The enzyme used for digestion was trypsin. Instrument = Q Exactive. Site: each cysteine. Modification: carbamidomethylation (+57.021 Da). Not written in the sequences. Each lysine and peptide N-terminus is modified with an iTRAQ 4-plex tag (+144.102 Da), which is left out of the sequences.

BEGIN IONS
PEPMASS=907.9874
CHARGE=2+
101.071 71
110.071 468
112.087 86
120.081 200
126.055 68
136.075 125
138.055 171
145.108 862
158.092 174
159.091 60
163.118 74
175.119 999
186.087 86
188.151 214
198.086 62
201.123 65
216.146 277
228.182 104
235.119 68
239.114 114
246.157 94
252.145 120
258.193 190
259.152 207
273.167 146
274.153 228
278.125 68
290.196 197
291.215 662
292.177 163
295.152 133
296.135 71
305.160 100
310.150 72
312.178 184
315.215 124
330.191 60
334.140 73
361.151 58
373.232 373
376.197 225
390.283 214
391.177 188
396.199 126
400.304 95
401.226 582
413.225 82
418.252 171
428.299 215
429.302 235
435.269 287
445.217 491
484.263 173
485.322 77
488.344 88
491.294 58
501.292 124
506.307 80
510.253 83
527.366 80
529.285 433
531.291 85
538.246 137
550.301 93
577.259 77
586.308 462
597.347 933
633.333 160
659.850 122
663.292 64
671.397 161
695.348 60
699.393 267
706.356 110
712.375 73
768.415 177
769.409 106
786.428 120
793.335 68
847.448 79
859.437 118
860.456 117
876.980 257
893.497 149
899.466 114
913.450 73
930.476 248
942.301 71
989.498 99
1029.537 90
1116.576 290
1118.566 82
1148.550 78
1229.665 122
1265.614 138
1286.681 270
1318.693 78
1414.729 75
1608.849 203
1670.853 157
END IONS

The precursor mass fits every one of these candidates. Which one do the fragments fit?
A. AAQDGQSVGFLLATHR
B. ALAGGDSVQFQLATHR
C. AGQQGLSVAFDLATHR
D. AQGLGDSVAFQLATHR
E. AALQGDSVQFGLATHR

Select C (AGQQGLSVAFDLATHR).

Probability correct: 99%
Labelled peaks: [(101.071, "imm. Q"), (110.071, "imm. H"), (112.087, "imm. R-17"), (120.081, "imm. F"), (145.108, "intact tag"), (158.092, "y1-17"), (175.119, "y1"), (186.087, "internal GQ"), (188.151, "a1"), (201.123, "internal LS"), (216.146, "b1"), (239.114, "internal TH"), (273.167, "b2"), (295.152, "y2-17"), (310.150, "internal ATH"), (312.178, "y2"), (334.140, "internal AFD"), (373.232, "a3"), (396.199, "y3-17"), (401.226, "b3"), (413.225, "y3"), (484.263, "y4"), (501.292, "a4"), (529.285, "b4"), (586.308, "b5"), (597.347, "y5"), (671.397, "a6"), (695.348, "y6-17"), (699.393, "b6"), (712.375, "y6"), (768.415, "b7-18"), (786.428, "b7"), (859.437, "y7"), (899.466, "prec-17^2"), (913.450, "y8-17"), (930.476, "y8"), (1029.537, "y9"), (1116.576, "y10"), (1229.665, "y11"), (1286.681, "y12"), (1414.729, "y13")]